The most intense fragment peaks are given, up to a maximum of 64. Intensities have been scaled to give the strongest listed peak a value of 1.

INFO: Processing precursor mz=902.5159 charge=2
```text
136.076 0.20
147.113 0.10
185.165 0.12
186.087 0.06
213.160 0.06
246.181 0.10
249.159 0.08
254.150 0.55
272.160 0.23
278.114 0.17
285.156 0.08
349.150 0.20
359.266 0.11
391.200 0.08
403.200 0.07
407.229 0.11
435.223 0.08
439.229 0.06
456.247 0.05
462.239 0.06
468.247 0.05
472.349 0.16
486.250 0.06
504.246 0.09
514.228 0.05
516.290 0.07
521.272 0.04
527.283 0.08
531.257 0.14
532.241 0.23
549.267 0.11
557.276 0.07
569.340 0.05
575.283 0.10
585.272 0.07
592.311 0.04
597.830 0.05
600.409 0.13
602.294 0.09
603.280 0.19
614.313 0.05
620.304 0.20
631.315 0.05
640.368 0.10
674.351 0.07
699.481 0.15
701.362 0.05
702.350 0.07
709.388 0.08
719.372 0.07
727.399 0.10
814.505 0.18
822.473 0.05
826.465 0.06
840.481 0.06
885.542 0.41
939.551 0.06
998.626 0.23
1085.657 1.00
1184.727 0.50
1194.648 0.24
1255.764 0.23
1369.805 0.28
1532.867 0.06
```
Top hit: ASLYNAVSLADVQLLVK, 99%
Modifications: none
Molecular formula: C82H138N20O25
Matched intensity: 78%
Cleavages seen: 14 of 16
Protein: phosphoserine transaminase (PSYICH_LOCUS8318, A0A9P0G9T0)
Position in protein: 341-357
Taxon: Psylliodes chrysocephalus
Order not shown by the fragments: A1-L3
Fragment annotation: 136.076: imm Y; 147.113: y1; 185.165: int(LV-28); 186.087: int(NA); 213.160: int(LV); 246.181: y2; 254.150: b3-18; 272.160: b3; 278.114: int(YN); 285.156: int(NAV); 349.150: int(YNA); 359.266: y3; 391.200: int(LYN); 407.229: a4; 435.223: b4; 456.247: int(DVQL); 472.349: y4; 521.272: a5; 531.257: b5-18; 532.241: b5-17; 549.267: b5; 592.311: a6; 600.409: y5; 602.294: b6-18; 603.280: b6-17; 620.304: b6; 699.481: y6; 701.362: b7-18; 702.350: b7-17; 719.372: b7; 814.505: y7; 885.542: y8; 998.626: y9; 1085.657: y10; 1184.727: y11; 1255.764: y12; 1369.805: y13; 1532.867: y14

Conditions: Sample source (organism): Psylliodes chrysocephalus. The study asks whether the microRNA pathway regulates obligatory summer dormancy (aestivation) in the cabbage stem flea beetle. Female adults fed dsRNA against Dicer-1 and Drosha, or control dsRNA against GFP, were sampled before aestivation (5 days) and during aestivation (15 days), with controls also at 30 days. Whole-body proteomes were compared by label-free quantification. Enzyme used for proteolysis: trypsin. Which instrument and fragmentation? Q Exactive and HCD.